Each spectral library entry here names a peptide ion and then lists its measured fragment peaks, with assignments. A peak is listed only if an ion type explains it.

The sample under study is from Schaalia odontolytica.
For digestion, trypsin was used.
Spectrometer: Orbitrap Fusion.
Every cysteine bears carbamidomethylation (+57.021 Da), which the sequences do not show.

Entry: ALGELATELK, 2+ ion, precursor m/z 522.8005
<pre>
m=129.102 h=5 (y1-H2O+)
m=157.133 h=31 (a2+)
m=185.128 h=11 (b2+)
m=268.165 h=11 (internal LAT-H2O)
m=286.177 h=5 (internal LAT)
m=300.155 h=5 (internal LGE)
m=490.287 h=7 (y4+)
m=561.324 h=12 (y5+)
m=674.408 h=19 (y6+)
m=803.446 h=8 (y7+)
m=842.461 h=6 (y8-H2O+)
m=860.471 h=100 (y8+)
</pre>
Reliability: 99%

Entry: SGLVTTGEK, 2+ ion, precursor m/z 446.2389
<pre>
m=129.102 h=20 (y1-H2O+)
m=147.113 h=18 (y1+)
m=258.144 h=23 (b3+)
m=333.177 h=16 (y3+)
m=434.224 h=23 (y4+)
m=535.271 h=92 (y5+)
m=616.330 h=9 (b7+)
m=634.340 h=100 (y6+)
m=747.422 h=20 (y7+)
m=804.442 h=18 (y8+)
</pre>
Reliability: 90%